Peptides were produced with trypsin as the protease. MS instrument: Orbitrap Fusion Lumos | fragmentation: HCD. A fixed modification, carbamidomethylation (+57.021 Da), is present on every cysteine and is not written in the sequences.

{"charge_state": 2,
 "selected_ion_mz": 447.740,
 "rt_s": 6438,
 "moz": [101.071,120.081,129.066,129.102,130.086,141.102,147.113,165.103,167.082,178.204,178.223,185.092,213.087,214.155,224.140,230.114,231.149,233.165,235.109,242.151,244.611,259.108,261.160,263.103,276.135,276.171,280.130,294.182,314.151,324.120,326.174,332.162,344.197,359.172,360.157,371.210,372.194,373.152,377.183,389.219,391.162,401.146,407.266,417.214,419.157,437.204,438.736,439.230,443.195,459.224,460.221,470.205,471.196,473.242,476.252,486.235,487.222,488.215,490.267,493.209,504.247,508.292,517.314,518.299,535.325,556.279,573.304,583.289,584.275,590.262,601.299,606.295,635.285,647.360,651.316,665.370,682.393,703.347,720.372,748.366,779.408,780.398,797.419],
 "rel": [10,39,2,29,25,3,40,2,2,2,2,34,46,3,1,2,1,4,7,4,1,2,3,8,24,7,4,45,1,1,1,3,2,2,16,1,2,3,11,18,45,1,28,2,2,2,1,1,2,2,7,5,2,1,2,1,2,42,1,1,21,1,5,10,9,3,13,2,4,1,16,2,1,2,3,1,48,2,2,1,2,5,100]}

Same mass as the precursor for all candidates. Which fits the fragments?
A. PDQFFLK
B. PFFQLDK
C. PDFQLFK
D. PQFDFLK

C = PDFQLFK.

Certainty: 99%
Peaks accounted for:
imm Q: 101.07
imm F: 120.08
y1-H2O: 129.10
y1-NH3: 130.09
y1: 147.11
a2: 185.09
b2: 213.09
internal QL-CO: 214.16
internal LF-CO: 233.17
internal DF-CO: 235.11
internal QL: 242.15
internal LF: 261.16
internal DF: 263.10
internal FQ: 276.14
y2-H2O: 276.17
y2: 294.18
a3: 332.16
b3: 360.16
internal FQL: 389.22
internal DFQ: 391.16
y3: 407.27
p-H2O^2+: 438.74
p-NH3^2+: 439.23
a4: 460.22
b4-H2O: 470.21
b4: 488.22
internal DFQL: 504.25
y4-H2O: 517.31
y4-NH3: 518.30
y4: 535.33
a5: 573.30
b5-H2O: 583.29
b5-NH3: 584.28
b5: 601.30
y5-NH3: 665.37
y5: 682.39
a6: 720.37
b6: 748.37
y6-H2O: 779.41
y6-NH3: 780.40
y6: 797.42